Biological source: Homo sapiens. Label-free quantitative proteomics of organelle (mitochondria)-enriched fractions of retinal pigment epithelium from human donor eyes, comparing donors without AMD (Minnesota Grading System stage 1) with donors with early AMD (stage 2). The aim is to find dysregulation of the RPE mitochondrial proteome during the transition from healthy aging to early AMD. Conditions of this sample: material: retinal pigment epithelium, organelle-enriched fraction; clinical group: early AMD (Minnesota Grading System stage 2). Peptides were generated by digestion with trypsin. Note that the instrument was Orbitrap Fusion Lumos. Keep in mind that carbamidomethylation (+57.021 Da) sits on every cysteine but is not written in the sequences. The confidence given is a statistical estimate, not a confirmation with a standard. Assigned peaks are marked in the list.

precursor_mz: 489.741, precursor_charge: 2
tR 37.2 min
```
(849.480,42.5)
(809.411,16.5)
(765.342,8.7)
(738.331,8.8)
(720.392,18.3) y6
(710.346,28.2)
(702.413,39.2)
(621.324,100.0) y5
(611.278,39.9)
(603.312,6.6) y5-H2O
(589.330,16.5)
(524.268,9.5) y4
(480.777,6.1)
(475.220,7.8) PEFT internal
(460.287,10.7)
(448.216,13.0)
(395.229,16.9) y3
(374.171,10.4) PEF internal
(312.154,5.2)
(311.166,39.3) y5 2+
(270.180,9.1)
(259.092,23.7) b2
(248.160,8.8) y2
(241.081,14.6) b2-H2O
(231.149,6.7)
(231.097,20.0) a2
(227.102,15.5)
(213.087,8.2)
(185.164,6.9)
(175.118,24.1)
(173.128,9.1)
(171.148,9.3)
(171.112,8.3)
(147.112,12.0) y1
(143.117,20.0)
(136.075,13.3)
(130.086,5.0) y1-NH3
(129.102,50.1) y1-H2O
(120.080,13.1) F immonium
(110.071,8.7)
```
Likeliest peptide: EEVPEFTK
How sure: 99%
Other candidates: nothing close
Modifications: none
Elemental formula: C44H67N9O16
Protein match: NADPH--cytochrome P450 reductase (POR, P16435)
Precursor neutral mass: 977.467 Da
Order not fixed by the main ion series: none
Apparently also in the isolation window: GIVVYTGDR [z=2] - b2 171.112; y1 175.118; b3 270.180; y4 448.216; y5 611.278; y6 710.346; y7 809.411